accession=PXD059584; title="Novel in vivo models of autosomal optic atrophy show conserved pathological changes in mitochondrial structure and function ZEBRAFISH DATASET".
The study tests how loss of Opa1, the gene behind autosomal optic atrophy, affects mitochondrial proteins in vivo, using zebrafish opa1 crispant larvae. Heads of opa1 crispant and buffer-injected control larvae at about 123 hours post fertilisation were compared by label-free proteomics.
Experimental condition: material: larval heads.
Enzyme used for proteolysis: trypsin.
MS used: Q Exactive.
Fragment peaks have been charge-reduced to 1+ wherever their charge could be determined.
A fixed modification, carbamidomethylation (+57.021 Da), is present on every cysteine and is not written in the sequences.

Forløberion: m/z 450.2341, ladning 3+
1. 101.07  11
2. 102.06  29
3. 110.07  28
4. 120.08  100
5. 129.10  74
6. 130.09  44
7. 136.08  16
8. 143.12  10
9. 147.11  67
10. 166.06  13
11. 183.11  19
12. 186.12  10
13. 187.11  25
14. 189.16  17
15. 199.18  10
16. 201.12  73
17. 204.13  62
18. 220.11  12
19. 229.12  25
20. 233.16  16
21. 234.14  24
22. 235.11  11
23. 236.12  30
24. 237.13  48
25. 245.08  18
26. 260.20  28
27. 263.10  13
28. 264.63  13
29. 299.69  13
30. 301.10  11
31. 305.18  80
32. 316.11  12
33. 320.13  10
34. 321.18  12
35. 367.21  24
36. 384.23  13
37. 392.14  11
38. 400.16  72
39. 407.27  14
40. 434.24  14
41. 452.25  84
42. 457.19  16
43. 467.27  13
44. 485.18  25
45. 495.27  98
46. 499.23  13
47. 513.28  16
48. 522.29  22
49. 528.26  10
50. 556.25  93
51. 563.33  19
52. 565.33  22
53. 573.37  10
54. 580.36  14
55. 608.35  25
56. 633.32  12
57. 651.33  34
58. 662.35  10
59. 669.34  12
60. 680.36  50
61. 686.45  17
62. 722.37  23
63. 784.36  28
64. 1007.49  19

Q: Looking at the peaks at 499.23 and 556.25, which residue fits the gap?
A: The match is glycine (G): gap 57.02, residue mass 57.02.

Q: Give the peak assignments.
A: 110.07 = imm(H), 120.08 = imm(F), 129.10 = y1-H2O+, 130.09 = y1-NH3+, 147.11 = y1+, 186.12 = y2-H2O+, 187.11 = y2-NH3+, 201.12 = internal-ID-CO, 204.13 = y2+, 229.12 = internal-ID, 235.11 = internal-M(diox)V-CO, 237.13 = b2+, 263.10 = internal-M(diox)V, 301.10 = internal-HM(diox), 305.18 = y3+, 320.13 = internal-M(diox)VG, 400.16 = b3+, 434.24 = y4-H2O+, 452.25 = y4+, 457.19 = internal-HM(diox)VG, 499.23 = b4+, 528.26 = a5+, 556.25 = b5+, 565.33 = y5+, 651.33 = b6-H2O+, 662.35 = y6-H2O+, 669.34 = b6+, 680.36 = y6+, 784.36 = b7+

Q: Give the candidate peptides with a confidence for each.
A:
1. VHM(diox)VGIDIFTGK, probability 90%

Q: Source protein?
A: Eukaryotic translation initiation factor 5A-2 isoform X1 (eif5a2, A0AC58GMW1), residues 57 to 68.

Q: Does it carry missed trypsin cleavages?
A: The peptide contains none.